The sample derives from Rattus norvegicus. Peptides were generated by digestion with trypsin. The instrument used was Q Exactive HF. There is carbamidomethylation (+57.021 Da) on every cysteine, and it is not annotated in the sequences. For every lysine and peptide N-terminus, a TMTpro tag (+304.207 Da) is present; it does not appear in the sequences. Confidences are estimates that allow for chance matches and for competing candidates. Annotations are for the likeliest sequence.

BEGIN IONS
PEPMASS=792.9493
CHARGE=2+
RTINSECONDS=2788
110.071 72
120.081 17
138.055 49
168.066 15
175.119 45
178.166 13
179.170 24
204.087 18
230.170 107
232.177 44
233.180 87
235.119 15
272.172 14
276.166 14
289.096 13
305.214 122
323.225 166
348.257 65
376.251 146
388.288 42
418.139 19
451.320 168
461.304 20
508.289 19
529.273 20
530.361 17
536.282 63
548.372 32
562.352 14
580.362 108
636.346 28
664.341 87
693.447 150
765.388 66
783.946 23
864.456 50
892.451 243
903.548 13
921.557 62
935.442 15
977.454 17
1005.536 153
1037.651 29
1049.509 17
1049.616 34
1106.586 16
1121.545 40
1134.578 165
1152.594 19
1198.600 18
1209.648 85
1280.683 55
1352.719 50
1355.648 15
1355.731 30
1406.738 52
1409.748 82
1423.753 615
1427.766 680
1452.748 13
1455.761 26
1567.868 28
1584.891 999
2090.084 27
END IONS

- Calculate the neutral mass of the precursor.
  A neutral mass of 1583.884 Da follows from (m/z − 1.00728) × 2.

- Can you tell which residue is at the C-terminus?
  K, lysine.

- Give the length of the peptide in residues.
  Residues: 8.

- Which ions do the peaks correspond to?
  - y1, 451.320
- y2, 580.362
- y3, 693.447
- y5, 921.557
- y6, 1049.616
- y7, 1209.648
- b1, 376.251
- b2, 536.282
- b3, 664.341
- b5, 892.451
- b6, 1005.536
- b7, 1134.578
- y2-H2O, 562.352
- y5-H2O, 903.548
- a1, 348.257
- a2, 508.289
- a3, 636.346
- a5, 864.456
- a7, 1106.586
- precursor-H2O^2+, 783.946
- precursor, 1584.891
- internal CQE, 418.139
- tag ion, 305.214

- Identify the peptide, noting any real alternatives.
  1) ACQEVLEK (99%)

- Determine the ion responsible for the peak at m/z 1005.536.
  Peak m/z 1005.536 -> b6: the first 6 residues (ACQEVL), charge 1+.

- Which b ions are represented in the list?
  b1, b2, b3, b5, b6 and b7.